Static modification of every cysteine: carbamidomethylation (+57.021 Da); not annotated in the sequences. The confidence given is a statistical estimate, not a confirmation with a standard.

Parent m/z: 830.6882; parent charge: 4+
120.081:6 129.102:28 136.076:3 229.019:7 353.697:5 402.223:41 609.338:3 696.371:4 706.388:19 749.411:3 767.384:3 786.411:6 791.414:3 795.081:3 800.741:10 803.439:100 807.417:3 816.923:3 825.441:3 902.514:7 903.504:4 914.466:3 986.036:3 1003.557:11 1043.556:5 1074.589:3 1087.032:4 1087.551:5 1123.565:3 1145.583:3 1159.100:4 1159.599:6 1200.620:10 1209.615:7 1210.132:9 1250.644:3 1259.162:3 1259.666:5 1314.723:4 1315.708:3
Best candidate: KVTLEYRPVIDKTLNEADCATVPPAIRSY
Probability: 0.90
Chemical formula: C147H239N39O46S; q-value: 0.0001; Species: Homo sapiens
Fragment annotation:
136.08	immonium Y
353.70	y6++
402.22	y7++
609.34	y5
706.39	y6
786.41	y7-NH3
803.44	y7
902.51	y8
986.04	b17++
1003.56	y9
1043.56	b18++
1074.59	y10
1123.57	b19++
1159.10	b20++
1159.60	b20++ isotope
1200.62	b21-H2O++
1209.62	b21++
1250.64	b22-NH3++
1259.16	b22++
1259.67	b22++ isotope
1314.72	b11

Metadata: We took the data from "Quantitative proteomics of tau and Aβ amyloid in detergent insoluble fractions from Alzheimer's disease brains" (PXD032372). The material is from Homo sapiens. Recorded for this sample: material: frontal cortex; clinical group: Alzheimer's disease. The digest was prepared with Lys-N. Note that the data were acquired on Orbitrap Eclipse with HCD fragmentation.